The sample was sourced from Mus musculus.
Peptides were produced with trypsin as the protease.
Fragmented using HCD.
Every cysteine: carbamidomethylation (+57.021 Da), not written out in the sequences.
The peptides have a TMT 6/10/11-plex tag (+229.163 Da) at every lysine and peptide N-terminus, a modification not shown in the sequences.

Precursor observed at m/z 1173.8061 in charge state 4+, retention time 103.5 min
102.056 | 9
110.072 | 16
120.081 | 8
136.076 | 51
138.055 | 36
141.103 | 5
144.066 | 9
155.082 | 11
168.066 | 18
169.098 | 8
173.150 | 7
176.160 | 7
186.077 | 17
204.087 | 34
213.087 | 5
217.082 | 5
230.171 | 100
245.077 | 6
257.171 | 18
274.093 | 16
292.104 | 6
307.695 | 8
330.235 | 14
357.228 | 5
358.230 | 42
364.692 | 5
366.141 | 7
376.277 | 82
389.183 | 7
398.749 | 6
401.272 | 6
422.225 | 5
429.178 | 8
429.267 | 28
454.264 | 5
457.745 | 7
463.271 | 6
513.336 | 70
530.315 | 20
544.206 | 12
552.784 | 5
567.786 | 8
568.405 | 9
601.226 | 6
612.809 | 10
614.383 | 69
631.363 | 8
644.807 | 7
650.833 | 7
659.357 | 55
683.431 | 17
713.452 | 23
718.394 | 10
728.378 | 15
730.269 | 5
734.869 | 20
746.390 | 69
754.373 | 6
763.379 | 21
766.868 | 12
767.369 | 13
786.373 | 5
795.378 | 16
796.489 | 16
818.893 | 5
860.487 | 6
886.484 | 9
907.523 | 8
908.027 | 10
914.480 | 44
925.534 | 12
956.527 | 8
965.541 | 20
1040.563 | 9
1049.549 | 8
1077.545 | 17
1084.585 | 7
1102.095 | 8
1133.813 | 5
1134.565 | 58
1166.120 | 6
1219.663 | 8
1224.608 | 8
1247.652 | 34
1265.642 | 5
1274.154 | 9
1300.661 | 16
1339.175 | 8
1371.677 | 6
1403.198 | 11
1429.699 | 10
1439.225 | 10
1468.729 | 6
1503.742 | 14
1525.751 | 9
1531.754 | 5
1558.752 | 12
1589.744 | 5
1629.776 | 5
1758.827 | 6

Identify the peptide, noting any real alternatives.
QATESPAYGIPLKDGSEQTDEEAEGPFS(ph)DDEM(ox)VTHK (almost certain)

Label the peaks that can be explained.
[(376.277, "y1+"), (513.336, "y2+"), (257.171, "y2++"), (614.383, "y3+"), (307.695, "y3++"), (713.452, "y4+"), (357.228, "y4++"), (860.487, "y5+"), (552.784, "y7++"), (358.230, "b1+"), (429.267, "b2+"), (530.315, "b3+"), (659.357, "b4+"), (746.390, "b5+"), (914.480, "b7+"), (1077.545, "b8+"), (1134.565, "b9+"), (1247.652, "b10+"), (908.027, "b13++"), (965.541, "b14++"), (1102.095, "b17++"), (1166.120, "b18++"), (1274.154, "b20++"), (1403.198, "b22++"), (1531.754, "b25++"), (796.489, "y5-CH4SO+"), (925.534, "y6-CH4SO+"), (1040.563, "y7-CH4SO+"), (644.807, "y9-H3PO4++"), (766.868, "y11-H3PO4++"), (1589.744, "y12-H3PO4+"), (795.378, "y12-H3PO4++"), (728.378, "b5-H2O+"), (956.527, "b14-H2O++"), (1265.642, "b20-NH3++"), (330.235, "a1+"), (401.272, "a2+"), (631.363, "a4+"), (718.394, "a5+"), (886.484, "a7+"), (1049.549, "a8+"), (1219.663, "a10+"), (141.103, "internal PA-CO"), (155.082, "internal GP"), (169.098, "internal PA"), (217.082, "internal ES"), (245.077, "internal DE"), (389.183, "internal PAYG"), (568.405, "internal PLK"), (683.431, "internal PLKD"), (102.056, "Imm-E"), (110.072, "Imm-H"), (120.081, "Imm-F"), (136.076, "Imm-Y"), (230.171, "intact tag"), (767.369, "y11-H3PO4++ 13C")]